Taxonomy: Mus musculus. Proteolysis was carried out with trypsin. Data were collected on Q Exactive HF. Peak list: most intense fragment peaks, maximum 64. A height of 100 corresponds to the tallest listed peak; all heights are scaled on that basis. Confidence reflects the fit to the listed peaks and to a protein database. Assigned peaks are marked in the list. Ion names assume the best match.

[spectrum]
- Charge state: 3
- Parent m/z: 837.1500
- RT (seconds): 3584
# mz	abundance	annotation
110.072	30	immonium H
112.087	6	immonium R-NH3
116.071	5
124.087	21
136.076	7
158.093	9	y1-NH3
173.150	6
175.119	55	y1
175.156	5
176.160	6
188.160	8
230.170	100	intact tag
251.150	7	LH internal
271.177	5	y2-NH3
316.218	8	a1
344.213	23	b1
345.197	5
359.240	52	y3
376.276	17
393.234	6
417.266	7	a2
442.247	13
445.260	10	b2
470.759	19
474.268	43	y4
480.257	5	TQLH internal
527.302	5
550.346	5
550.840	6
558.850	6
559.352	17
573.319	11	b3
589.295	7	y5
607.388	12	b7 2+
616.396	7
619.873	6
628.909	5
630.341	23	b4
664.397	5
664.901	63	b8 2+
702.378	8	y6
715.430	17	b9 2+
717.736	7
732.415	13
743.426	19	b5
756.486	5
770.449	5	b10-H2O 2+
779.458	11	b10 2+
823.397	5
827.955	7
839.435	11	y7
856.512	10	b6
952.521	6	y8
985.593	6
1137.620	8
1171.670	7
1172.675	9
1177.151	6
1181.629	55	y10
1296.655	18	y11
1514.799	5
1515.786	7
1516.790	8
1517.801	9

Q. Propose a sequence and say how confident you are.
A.
#1 [+229.1629]-NTQGILK[+229.1629]DTQLHLDDALR 0.99

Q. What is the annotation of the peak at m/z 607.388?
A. The peak at m/z 607.388 is the ion b7 2+, which here means the first 7 residues (NTQGILK), charge 2+.